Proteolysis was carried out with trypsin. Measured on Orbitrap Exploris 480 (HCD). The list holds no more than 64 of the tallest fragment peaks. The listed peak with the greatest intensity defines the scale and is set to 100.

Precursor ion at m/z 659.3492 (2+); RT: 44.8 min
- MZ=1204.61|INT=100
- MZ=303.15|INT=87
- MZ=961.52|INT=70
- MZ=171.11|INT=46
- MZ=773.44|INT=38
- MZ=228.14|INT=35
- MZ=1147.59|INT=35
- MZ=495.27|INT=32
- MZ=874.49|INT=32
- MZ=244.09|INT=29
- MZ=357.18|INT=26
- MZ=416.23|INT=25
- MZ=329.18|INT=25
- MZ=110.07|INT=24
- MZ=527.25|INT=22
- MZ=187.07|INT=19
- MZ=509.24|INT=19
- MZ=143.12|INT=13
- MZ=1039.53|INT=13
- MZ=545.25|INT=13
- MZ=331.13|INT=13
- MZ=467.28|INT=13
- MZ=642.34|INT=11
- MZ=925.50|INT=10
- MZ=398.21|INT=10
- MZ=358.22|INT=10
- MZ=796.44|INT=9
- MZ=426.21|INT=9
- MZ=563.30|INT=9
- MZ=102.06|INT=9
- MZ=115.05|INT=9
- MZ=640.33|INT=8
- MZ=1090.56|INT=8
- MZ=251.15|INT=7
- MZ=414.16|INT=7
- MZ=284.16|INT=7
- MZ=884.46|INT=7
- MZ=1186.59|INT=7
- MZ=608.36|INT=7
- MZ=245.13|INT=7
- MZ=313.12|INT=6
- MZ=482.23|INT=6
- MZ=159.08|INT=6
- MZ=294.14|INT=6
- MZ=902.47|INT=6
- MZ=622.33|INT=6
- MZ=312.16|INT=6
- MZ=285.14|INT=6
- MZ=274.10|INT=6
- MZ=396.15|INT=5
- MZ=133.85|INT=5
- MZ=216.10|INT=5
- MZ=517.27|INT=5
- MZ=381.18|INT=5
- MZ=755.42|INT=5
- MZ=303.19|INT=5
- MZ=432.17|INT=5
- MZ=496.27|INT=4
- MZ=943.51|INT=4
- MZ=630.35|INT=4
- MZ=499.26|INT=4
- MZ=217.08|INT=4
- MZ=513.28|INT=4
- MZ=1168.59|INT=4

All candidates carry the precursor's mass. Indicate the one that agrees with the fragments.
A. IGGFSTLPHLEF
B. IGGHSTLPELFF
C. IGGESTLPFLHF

Candidate C: IGGESTLPFLHF. Matched b and y ions by option: 6 for A, 5 for B and 14 for C.

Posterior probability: 0.99
Annotated peaks:
1204.61	y11+
303.15	y2+
961.52	y8+
171.11	b2+
773.44	y6+
228.14	b3+
1147.59	y10+
495.27	PFLH internal
874.49	y7+
244.09	GGE internal
357.18	b4+
416.23	y3+
329.18	a4+
110.07	immonium H
527.25	b6-H2O+
187.07	GE internal
143.12	a2+
545.25	b6+
331.13	GGES internal
358.22	LPF internal
563.30	y4+
102.06	immonium E
115.05	GG internal
640.33	b7-H2O+
1090.56	y9+
251.15	LH internal
884.46	b9-H2O+
1186.59	y11-H2O+
245.13	PF internal
159.08	GE-CO internal
902.47	b9+
285.14	y2-H2O+
274.10	GES internal
517.27	a6+
943.51	y8-H2O+
217.08	ES internal